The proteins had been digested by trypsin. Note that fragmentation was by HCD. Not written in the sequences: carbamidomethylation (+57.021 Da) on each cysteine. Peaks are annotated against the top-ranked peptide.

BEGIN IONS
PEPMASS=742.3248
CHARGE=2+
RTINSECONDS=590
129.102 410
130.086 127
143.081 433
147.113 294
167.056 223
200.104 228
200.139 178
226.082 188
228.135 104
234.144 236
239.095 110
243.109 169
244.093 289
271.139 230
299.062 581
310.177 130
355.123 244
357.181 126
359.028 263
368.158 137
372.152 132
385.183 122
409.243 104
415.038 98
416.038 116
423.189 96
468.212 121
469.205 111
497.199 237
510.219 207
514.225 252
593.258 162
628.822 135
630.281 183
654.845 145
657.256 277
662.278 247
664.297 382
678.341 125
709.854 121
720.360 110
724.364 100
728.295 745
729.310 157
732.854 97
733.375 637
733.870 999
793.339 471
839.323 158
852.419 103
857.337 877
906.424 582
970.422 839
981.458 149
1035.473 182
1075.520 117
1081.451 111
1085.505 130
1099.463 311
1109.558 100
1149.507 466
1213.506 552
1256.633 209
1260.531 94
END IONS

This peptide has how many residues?
13 residues long.

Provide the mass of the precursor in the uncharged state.
1482.635 Da, which is the difference m/z − 1.00728 multiplied by 2.

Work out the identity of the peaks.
[(147.113, "y1 +K"), (234.144, "y2 +S"), (510.219, "y4 +M[Oxidation]E"), (657.256, "y5 +M[Oxidation]"), (728.295, "y6 +A"), (857.337, "y7 +E"), (970.422, "y8 +L"), (1099.463, "y9 +E"), (1213.506, "y10 +N"), (143.081, "b2 +AA"), (271.139, "b3 +Q"), (385.183, "b4 +N"), (514.225, "b5 +E"), (129.102, "y1-H2O"), (130.086, "y1-NH3"), (593.258, "y5-CH4SO"), (664.297, "y6-CH4SO"), (793.339, "y7-CH4SO"), (839.323, "y7-H2O"), (906.424, "y8-CH4SO"), (1081.451, "y9-H2O"), (1149.507, "y10-CH4SO"), (662.278, "y11-H2O++"), (368.158, "b4-NH3"), (497.199, "b5-NH3"), (372.152, "internal QNE")]

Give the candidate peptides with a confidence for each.
AAQNELEAM[Oxidation]M[Oxidation]ESK - 0.99

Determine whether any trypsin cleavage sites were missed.
Missed cleavages: none.

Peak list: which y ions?
y1, y2, y4, y5, y6, y7, y8, y9 and y10.